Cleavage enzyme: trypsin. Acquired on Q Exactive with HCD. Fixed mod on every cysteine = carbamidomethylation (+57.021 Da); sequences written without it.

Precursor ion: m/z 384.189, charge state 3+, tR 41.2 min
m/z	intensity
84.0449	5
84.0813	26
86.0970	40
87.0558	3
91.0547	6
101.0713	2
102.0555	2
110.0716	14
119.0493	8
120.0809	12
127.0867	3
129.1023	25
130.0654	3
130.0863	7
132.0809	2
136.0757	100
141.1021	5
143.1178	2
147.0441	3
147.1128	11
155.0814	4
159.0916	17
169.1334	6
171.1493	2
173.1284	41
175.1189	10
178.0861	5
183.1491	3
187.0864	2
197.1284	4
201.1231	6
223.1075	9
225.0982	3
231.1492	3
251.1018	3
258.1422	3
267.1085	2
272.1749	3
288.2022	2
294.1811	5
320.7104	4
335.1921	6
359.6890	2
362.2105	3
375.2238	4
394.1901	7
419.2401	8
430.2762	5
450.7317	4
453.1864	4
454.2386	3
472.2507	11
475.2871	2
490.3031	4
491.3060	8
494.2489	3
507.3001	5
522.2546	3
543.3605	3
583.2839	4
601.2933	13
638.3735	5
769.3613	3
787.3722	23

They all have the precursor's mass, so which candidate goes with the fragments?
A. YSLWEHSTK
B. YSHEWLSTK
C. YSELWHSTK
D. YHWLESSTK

Answer: A
How many b and y ions does each candidate match? 9 for A, 5 for B, 6 for C and 3 for D.

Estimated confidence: confident
Fragment assignments: [(136.08, "imm Y"), (173.13, "internal SL-28"), (86.10, "imm L/I"), (84.08, "imm K-17"), (129.10, "y1-18"), (787.37, "y6"), (110.07, "imm H"), (601.29, "y5"), (472.25, "y4"), (147.11, "y1"), (223.11, "a2"), (394.19, "y6^2"), (130.09, "y1-17"), (335.19, "y3"), (201.12, "internal SL"), (84.04, "imm E-18"), (583.28, "y5-18"), (450.73, "y7^2"), (453.19, "internal WEH"), (251.10, "b2"), (494.25, "y8^2"), (225.10, "internal HS"), (454.24, "y4-18"), (769.36, "y6-18"), (267.11, "internal EH"), (102.06, "imm E")]